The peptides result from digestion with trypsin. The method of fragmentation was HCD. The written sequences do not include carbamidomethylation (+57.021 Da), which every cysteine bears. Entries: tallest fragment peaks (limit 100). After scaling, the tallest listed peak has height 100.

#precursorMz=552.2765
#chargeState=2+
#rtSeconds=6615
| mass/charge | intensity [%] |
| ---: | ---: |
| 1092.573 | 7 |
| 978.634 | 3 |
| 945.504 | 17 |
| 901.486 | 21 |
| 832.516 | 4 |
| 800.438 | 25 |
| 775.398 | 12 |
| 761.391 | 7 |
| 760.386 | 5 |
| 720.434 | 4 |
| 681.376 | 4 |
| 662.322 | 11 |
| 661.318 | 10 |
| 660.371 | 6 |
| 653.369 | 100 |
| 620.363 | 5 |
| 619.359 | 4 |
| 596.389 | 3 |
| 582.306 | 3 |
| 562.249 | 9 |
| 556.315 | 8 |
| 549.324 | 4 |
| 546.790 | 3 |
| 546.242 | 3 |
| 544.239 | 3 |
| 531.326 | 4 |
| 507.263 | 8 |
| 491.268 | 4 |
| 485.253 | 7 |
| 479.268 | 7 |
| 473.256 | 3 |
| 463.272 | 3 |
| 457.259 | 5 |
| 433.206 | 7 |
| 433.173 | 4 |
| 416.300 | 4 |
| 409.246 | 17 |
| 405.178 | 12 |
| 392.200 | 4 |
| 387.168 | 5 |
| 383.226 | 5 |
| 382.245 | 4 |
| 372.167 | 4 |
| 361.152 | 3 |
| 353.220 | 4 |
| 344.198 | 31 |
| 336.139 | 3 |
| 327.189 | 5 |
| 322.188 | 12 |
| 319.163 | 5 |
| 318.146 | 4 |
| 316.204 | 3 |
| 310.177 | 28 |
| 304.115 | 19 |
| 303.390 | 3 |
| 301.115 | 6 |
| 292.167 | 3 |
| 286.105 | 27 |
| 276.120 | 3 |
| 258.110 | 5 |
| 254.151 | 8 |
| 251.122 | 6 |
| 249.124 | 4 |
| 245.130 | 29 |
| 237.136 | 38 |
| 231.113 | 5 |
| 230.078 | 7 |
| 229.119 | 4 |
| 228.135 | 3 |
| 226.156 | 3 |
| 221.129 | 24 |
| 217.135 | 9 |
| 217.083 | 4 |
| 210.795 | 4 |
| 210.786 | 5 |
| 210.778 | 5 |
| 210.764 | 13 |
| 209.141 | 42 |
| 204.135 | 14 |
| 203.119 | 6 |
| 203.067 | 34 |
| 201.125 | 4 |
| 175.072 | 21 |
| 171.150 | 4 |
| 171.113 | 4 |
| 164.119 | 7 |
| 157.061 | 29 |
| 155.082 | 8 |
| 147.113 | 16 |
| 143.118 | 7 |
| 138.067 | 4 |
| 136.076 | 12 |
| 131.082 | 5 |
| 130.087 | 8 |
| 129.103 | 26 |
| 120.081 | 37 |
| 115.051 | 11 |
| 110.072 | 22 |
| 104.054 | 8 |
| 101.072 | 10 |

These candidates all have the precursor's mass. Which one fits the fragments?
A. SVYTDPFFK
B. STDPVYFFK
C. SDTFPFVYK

Best fit: C

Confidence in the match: firm, 99%
Peaks accounted for:
120.081	imm. F
129.103	y1-H2O
130.087	y1-NH3
136.076	imm. Y
147.113	y1
175.072	a2
203.067	b2
276.120	a3
286.105	b3-H2O
292.167	y2-H2O
304.115	b3
310.177	y2
327.189	y5^2
344.198	int. PFV
392.200	int. FPF
409.246	y3
433.173	b4-H2O
491.268	int. FPFV
507.263	int. PFVY
556.315	y4
653.369	y5
800.438	y6
901.486	y7